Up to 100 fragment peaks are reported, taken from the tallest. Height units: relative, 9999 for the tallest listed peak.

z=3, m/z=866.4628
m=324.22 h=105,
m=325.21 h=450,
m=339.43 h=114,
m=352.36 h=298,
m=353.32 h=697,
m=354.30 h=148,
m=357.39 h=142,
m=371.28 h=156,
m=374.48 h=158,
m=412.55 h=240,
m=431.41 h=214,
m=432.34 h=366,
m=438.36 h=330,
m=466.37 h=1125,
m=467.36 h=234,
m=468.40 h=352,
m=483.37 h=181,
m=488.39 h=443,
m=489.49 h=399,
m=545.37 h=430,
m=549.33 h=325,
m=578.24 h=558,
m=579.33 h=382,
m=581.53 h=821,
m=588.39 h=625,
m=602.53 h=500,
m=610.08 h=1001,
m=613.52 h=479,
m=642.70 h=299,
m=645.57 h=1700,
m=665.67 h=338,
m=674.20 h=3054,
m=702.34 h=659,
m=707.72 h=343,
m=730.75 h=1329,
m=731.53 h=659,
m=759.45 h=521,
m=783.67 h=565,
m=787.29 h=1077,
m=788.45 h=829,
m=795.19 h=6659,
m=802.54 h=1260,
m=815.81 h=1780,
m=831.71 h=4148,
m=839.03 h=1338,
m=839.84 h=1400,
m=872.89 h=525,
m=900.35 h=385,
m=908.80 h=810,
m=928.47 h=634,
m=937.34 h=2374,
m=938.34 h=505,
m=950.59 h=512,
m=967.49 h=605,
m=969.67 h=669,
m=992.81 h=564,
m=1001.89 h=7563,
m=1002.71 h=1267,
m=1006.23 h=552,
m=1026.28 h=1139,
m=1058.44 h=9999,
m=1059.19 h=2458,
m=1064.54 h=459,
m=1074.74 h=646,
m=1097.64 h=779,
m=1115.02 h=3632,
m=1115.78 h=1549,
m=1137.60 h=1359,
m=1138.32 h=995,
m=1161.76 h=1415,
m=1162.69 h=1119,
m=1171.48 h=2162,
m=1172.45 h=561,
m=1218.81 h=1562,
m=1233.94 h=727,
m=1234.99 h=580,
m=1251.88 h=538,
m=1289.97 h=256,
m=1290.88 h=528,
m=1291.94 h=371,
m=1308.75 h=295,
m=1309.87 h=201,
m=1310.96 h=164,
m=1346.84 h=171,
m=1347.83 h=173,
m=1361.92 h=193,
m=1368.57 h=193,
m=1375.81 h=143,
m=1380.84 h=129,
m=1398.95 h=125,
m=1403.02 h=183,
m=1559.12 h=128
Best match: QGALLLEQDGIIKPWM(+15.99)GGE(+57.02)ISLR (low, 50%) or QGALLLEQD(+57.02)GIIKPWM(+15.99)GGEISLR (very low, 5%)
Positional isomers that this scan does not fully resolve.
Assigned peaks (first sequence):
488.39  y4
468.40  y8²⁺
1218.81  y10 +PW
610.08  y10²⁺
787.29  y13²⁺ +IIK
815.81  y14²⁺ +G
872.89  y15²⁺ +D
937.34  y16²⁺ +Q
1001.89  y17²⁺ +E
1058.44  y18²⁺ +L
1115.02  y19²⁺ +L
1171.48  y20²⁺ +L
1251.88  b12
831.71  b15²⁺ +KPW
466.37  b5-NH3
950.59  b9-H2O
674.20  y5 or y11²⁺
730.75  y12²⁺ or b14-NH3²⁺
467.36  b5-NH3 isotope

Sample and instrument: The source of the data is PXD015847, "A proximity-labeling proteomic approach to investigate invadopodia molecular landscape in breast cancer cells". Organism(s): Homo sapiens. The sample: strain: MDA-MB-231; material: cells; extract: avidin pulldown of biotinylated proteins. Digestion: trypsin. Analysis was carried out on LTQ Orbitrap Velos. The fragment scans are low resolution (about ±0.5 m/z).